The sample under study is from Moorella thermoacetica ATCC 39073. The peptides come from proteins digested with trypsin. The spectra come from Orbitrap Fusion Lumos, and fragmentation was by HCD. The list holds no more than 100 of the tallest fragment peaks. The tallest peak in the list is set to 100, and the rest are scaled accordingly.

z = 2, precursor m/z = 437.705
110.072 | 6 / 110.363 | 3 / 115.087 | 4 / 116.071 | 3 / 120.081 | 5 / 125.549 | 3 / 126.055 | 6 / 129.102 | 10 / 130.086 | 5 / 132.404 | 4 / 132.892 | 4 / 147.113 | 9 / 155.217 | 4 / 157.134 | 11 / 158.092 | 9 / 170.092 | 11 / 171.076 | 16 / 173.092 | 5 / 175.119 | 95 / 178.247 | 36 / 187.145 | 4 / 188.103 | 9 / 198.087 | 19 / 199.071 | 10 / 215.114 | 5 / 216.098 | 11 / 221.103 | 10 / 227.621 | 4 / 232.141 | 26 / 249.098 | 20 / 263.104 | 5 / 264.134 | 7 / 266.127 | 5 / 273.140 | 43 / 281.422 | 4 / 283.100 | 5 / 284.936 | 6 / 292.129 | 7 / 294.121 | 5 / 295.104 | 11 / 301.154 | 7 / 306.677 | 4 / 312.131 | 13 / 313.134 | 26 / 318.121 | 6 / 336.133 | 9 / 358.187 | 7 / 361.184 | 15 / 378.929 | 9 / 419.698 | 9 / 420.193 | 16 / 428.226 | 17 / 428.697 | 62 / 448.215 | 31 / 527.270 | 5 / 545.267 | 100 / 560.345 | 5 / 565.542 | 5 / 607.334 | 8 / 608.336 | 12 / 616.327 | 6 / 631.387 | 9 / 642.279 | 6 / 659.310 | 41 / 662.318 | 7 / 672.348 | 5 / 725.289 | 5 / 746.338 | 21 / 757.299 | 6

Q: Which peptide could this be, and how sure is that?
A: QSNPSEGR
Confidence: confident
Other contenders: none in contention

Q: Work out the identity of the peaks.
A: 158.092 is y1-NH3, 175.119 is y1, 188.103 is a2, 198.087 is b2-H2O, 199.071 is b2-NH3, 215.114 is y2-NH3, 216.098 is b2, 232.141 is y2, 264.134 is y5-H2O^2+, 273.140 is y5^2+, 312.131 is b3-H2O, 361.184 is y3, 428.697 is precursor-H2O^2+, 448.215 is y4, 545.267 is y5, 642.279 is y6-NH3, 659.310 is y6, 746.338 is y7

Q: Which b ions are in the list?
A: b2.